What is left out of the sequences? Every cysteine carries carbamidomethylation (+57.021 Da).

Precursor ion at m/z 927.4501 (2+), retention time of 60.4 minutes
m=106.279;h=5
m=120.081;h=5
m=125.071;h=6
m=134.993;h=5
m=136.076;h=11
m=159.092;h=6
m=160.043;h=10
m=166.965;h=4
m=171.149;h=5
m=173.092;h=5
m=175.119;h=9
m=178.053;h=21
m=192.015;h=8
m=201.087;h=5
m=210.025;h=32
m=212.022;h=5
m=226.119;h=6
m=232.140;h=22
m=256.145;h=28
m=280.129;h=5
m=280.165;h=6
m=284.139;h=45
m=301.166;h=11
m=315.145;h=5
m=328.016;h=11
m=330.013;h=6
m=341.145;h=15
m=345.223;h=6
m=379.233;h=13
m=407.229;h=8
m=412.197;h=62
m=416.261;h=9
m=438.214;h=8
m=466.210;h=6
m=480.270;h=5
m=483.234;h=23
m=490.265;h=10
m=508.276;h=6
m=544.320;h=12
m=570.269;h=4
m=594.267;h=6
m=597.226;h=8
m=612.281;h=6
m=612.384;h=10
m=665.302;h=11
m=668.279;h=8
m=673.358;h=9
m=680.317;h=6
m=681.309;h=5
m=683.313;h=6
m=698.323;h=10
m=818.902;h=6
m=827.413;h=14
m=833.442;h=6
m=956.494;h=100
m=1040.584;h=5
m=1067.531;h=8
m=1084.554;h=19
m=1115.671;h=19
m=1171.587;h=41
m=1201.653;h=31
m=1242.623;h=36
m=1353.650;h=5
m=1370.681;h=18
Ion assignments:
y1 +R	175.119
y2 +G	232.140
y3 +L	345.223
y4 +A	416.261
y5 +Q	544.320
y6 +E	673.358
y8 +PW	956.494
y9 +Q	1084.554
y10 +S	1171.587
y11 +A	1242.623
y12 +Q	1370.681
y14^2 +PW	827.413
b2 +EA	201.087
b5 +PWQ	612.281
b6 +A	683.313
y9-NH3	1067.531
y12-NH3	1353.650
y14-NH3^2	818.902
b3-H2O	280.129
b4-H2O	466.210
b5-H2O	594.267
b6-H2O	665.302
a2	173.092
QP internal	226.119
PW-CO internal	256.145
PW internal	284.139
WQ internal	315.145
PWQ internal	412.197
APWQ internal	483.234
PWQAS internal	570.269
PWQASQ internal	698.323
immonium W	159.092
Best candidate: EAPWQASQPWEQALGR - secure
PTMs: none
Mass error: +0.0 ppm
Cleavages seen: 12 of 15
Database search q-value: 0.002
Protein match: Apolipoprotein E (NOP53, A0ABI7Y791)
Position in protein: 33-48
Organism: Felis catus
Measured neutral mass: 1852.886 Da

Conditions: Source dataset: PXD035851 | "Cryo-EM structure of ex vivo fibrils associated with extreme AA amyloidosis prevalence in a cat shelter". The sample analysed here came from Felis catus. Proteolysis: trypsin. Acquisition: HCD on Q Exactive.